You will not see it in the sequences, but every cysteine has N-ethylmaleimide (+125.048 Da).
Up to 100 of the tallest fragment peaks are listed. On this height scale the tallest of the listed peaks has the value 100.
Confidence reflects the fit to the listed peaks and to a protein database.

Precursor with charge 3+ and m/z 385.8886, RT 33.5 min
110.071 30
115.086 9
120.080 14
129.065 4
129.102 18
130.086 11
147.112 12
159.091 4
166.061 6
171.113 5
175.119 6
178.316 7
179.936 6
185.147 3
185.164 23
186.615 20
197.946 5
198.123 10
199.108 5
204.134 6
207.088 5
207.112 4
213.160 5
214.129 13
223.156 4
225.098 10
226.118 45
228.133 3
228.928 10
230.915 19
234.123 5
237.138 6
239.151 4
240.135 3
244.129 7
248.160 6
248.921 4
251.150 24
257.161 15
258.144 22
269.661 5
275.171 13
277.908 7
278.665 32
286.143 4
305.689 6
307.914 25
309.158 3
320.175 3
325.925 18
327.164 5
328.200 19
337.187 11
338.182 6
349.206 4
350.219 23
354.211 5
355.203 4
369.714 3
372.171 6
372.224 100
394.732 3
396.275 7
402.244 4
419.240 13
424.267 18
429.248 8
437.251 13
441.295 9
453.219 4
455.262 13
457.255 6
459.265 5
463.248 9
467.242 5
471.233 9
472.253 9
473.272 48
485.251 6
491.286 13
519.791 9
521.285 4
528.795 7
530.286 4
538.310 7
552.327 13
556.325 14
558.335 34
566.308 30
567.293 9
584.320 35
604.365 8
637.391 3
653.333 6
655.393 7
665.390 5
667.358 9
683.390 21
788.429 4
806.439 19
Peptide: VLHSFVTPQK
Match confidence: firm
Other candidates: none in contention
Mods: none | Monoisotopic mass: 1154.6448 Da | Mass error: -0.7 ppm | Share of listed intensity explained: 60% | Measured neutral mass: 1154.644 Da
Annotation: immonium H 110.071, immonium F 120.080, y(1)-18 129.102, y(1)-17 130.086, y(1) 147.112, internal-TP-28 171.113, a(2) 185.164, y(3)^2 186.615, internal-PQ-28 198.123, internal-TP 199.108, internal-HS-18 207.088, b(2) 213.160, internal-LH-28 223.156, internal-HS 225.098, internal-PQ 226.118, y(4)-18^2 228.133, y(4)^2 237.138, internal-LH 251.150, y(2)-18 257.161, y(2)-17 258.144, y(2) 275.171, internal-TPQ-18 309.158, internal-TPQ 327.164, internal-LHS 338.182, b(3) 350.219, y(3)-18 354.211, y(3) 372.224, b(4)-18 419.240, b(4) 437.251, y(4)-18 455.262, y(8)-18^2 463.248, internal-HSFV 471.233, y(8)^2 472.253, y(4) 473.272, internal-LHSF 485.251, y(9)-18^2 519.791, y(9)^2 528.795, a(5) 556.325, b(5)-18 566.308, b(5) 584.320, a(6) 655.393, b(6) 683.390, y(7)-18 788.429, y(7) 806.439

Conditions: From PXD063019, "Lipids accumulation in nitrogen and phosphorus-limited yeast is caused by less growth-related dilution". The study's record names Yarrowia lipolytica and Rhodotorula toruloides. Sample conditions: strain: IFO0880; material: cells; method: label-free data-dependent acquisition, Orbitrap Fusion Lumos. Enzymatic digestion was performed using trypsin. Fragmentation type: HCD.